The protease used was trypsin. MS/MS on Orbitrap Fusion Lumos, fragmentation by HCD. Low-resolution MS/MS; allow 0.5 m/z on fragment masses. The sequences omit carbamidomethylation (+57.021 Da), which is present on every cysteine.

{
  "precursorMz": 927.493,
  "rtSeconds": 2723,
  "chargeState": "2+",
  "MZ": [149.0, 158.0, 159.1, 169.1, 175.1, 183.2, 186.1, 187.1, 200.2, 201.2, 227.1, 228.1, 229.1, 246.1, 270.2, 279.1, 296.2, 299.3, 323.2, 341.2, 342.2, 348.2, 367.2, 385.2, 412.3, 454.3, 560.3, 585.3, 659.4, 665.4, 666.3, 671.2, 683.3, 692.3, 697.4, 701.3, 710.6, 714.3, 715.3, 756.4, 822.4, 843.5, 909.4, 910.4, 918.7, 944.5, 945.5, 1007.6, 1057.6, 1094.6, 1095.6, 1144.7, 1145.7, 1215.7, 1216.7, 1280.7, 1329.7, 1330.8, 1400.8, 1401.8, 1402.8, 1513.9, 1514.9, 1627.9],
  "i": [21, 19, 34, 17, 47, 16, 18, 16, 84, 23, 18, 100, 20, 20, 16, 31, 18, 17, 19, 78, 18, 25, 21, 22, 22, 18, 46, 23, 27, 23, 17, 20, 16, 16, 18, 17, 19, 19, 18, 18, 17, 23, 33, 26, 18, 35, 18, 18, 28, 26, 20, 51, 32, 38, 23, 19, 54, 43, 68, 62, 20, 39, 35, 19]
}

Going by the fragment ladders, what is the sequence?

A neutral mass of 1852.971 Da follows from the precursor at m/z 927.493 with charge 2+.

y series, read from the C-terminus, beginning at water plus a proton (19.018):
y1 175.1: +156.1 = R
y? 585.3: +410.2 = residues left unassigned
y? 714.3: +129.0 = E
y? 843.5: +129.2 = E
y? 944.5: +101.0 = T
y? 1057.6: +113.1 = L/I
y? 1144.7: +87.1 = S
y? 1215.7: +71.0 = A
y? 1329.7: +114.0 = N
y? 1400.8: +71.1 = A
y? 1513.9: +113.1 = L/I
From the last y ion to the whole peptide (MH+): 340.1 = residues left unassigned

b series, read from the N-terminus, beginning at a proton (1.007):
b2 228.1: +227.1 = a gap consistent with A + R, or K/Q + V, or L/I + N
b3 341.2: +113.1 = L/I
b4 454.3: +113.1 = L/I
b? 710.6: +256.3 = maybe K/Q + K/Q

Combined: <gap 227.1>LLANASLTEE<gap 410.2>R. These steps give only the mass of each gap. Any L could be I.

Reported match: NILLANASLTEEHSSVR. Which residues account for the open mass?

NI accounts for the 227.1 gap (calc. 227.127).
HSSV accounts for the 410.2 gap (calc. 410.191).
The whole peptide comes to 1852.964 Da, against 1852.971 measured.

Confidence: 99%
Peak labels:
y1: 175.1
y5: 585.3
y6: 714.3
y7: 843.5
y8: 944.5
y9: 1057.6
y10: 1144.7
y11: 1215.7
y12: 1329.7
y12²⁺: 665.4
y13: 1400.8
y14: 1513.9
b2: 228.1
b3: 341.2
b4: 454.3
b7: 710.6
y6-NH3: 697.4
a2: 200.2
precursor-H2O²⁺: 918.7
y8 13C: 945.5
y10 13C: 1145.7
y11 13C: 1216.7
y12 13C: 1330.8
y13 13C: 1401.8
y14 13C: 1514.9